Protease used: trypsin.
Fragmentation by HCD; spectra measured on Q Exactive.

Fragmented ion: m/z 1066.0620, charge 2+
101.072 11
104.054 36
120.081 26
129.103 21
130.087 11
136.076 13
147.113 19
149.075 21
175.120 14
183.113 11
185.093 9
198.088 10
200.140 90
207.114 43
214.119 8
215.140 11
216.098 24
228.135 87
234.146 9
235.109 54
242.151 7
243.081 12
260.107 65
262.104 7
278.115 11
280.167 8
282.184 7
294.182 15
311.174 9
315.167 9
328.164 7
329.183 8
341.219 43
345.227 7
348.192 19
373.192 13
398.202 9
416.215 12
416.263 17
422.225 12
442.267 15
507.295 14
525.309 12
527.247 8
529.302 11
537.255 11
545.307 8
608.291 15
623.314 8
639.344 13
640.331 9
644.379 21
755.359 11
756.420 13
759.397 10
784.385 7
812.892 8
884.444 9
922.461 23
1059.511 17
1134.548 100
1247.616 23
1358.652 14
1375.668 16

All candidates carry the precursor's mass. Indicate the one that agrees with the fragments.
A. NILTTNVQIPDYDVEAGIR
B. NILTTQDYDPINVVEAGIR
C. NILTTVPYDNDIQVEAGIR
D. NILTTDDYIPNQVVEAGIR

(A)
In terms of matched b and y ions, the counts are 13 for A, 8 for B, 8 for C and 8 for D.

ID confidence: 0.90
Ion assignments: 101.072: imm Q, 136.076: imm Y, 175.120: y1, 198.088: int(TN-H2O), 200.140: a2, 214.119: int(NV), 215.140: int(LT), 216.098: int(TN), 228.135: b2, 242.151: int(QI), 315.167: int(TNV), 341.219: b3, 345.227: y3, 416.215: int(TTNV), 416.263: y4, 442.267: b4, 525.309: b5-H2O, 545.307: y5, 639.344: b6-H2O, 640.331: b6-NH3, 644.379: y6, 756.420: b7, 759.397: y7, 922.461: y8, 1134.548: y10, 1247.616: y11, 1358.652: y12-NH3